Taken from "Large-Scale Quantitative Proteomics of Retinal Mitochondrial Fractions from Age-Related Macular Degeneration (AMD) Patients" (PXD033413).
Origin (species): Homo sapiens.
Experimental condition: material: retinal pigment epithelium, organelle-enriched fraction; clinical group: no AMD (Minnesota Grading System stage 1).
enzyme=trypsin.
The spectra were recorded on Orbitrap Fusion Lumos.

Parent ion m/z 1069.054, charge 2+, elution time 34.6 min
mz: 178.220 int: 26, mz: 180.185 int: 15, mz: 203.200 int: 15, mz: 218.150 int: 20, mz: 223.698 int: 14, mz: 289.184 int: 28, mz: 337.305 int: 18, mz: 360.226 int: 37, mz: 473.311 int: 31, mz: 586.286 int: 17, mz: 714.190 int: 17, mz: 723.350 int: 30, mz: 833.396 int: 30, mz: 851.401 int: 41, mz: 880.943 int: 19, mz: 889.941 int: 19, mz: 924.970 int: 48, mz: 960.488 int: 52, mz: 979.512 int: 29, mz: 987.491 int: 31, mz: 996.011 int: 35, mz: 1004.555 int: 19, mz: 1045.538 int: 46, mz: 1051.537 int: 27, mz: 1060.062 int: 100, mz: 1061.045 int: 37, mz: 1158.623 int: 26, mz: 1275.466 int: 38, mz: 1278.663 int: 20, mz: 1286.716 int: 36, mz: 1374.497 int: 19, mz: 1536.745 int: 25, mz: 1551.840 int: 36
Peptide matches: {"EAKEQHQKLWEEQLAAAK": "near certain"}
Molecular formula: C94H149N27O30 | Calculated mass: 2136.0964 Da | Share of listed intensity explained: 74% | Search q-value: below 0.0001 | Protein match: Glucosidase 2 subunit beta (PRKCSH, P14314) | Protein positions: 189-206 | Taxon: Homo sapiens
Annotated peaks: [(218.150, "y2"), (289.184, "y3"), (360.226, "y4"), (473.311, "y5"), (586.286, "b5"), (723.350, "b6"), (833.396, "b7-H2O"), (851.401, "b7"), (880.943, "b14-NH3^2"), (924.970, "b15^2"), (960.488, "b16^2"), (979.512, "b8"), (987.491, "b17-NH3^2"), (996.011, "b17^2"), (1045.538, "y9"), (1060.062, "precursor-H2O^2"), (1158.623, "y10"), (1278.663, "b10"), (1286.716, "y11"), (1536.745, "b12"), (1551.840, "y13")]